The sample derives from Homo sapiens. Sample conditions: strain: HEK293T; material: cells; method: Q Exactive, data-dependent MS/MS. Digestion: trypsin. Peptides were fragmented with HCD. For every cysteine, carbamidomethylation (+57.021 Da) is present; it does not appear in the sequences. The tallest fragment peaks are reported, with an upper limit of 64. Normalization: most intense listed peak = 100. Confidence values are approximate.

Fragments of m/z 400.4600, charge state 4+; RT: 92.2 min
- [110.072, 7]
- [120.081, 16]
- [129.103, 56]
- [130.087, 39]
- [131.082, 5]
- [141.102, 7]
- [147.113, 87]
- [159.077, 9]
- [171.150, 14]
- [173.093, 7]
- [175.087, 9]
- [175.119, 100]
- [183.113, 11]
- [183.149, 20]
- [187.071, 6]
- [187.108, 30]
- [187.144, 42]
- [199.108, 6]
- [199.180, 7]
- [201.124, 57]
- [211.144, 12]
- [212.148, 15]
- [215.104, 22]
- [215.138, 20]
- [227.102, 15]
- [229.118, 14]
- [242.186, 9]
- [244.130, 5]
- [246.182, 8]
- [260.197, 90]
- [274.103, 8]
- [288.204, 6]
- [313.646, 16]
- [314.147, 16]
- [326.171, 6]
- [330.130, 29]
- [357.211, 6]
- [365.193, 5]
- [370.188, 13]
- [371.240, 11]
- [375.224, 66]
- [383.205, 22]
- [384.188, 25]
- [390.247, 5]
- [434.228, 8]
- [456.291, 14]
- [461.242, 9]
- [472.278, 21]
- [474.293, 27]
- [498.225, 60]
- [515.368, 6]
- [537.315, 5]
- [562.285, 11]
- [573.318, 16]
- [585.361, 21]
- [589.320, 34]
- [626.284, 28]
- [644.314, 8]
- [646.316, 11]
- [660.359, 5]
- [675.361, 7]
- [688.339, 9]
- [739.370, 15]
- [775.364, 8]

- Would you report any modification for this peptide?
  Yes. Modification list: oxidation on M1.

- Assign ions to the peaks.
    147.113 y1 +K
  260.197 y2 +I
  375.224 y3 +D
  474.293 y4 +V
  589.320 y5 +D
  660.359 y6 +A
  498.225 b4
  626.284 b5 +Q
  313.646 b5(2+)
  739.370 b6 +L
  370.188 b6(2+)
  129.103 y1-18
  130.087 y1-17
  242.186 y2-18
  357.211 y3-18
  365.193 y7-18(2+)
  434.228 b4-64
  562.285 b5-64
  461.242 b8-18(2+)
  274.103 internal-SAD
  330.130 internal-DVD
  110.072 imm(H)

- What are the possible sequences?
  M(ox)RGHQLLSADVDIK
Confidence: fairly confident
Close rivals: nothing close

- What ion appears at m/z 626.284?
  The ion at m/z 626.284 is b5, corresponding to the first 5 residues (MRGHQ), charge 1+.

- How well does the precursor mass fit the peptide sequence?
  The theoretical m/z is 400.4634, which gives an error of -8.6 ppm.

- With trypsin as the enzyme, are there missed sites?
  1, C-terminal to R2.